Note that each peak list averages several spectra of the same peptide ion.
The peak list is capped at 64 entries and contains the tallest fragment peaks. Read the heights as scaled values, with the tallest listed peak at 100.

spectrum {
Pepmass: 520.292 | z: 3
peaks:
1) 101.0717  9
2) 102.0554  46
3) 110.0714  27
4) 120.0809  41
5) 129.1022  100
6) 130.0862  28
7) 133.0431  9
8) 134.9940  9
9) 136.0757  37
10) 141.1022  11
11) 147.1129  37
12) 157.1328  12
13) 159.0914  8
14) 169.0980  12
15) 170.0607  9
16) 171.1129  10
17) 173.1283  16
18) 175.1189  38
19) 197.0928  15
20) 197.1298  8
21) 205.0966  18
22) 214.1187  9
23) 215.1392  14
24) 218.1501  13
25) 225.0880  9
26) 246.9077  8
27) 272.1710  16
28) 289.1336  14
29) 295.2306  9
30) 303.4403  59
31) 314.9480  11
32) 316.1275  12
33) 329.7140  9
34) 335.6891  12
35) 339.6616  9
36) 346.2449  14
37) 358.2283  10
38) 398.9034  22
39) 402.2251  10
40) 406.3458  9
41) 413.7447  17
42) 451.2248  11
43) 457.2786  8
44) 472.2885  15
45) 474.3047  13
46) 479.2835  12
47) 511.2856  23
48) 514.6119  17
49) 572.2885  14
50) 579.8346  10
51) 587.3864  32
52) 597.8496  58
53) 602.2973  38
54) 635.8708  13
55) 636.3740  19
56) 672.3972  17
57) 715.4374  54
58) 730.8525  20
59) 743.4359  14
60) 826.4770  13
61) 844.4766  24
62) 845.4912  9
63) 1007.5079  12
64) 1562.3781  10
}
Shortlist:
* C[+57.0215]KLAELEGALQKAK - high
Theoretical neutral mass: 1557.8549 Da
Intensity explained: 46%
Cleavages seen: 10 of 13
Order not shown by the fragments: C1-K2, L3-E5
Assignments:
ion	m/z
Imm-Q	101.0717
Imm-E	102.0554
y(1)-H2O	129.1022
y(1)-NH3	130.0862
a(1)	133.0431
y(1)	147.1129
y(2)	218.1501
b(2)	289.1336
y(6)++	329.7140
y(3)	346.2449
y(7)++	358.2283
y(8)-H2O++	413.7447
b(8)++	451.2248
y(4)-NH3	457.2786
y(4)	474.3047
y(9)++	479.2835
p-NH3+++	514.6119
y(5)	587.3864
b(5)	602.2973
y(12)++	635.8708
y(12)++ M+1	636.3740
y(7)	715.4374
y(8)-H2O	826.4770
y(8)	844.4766
y(8) M+1	845.4912

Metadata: Biological source: Escherichia coli. Fragmentation used: HCD.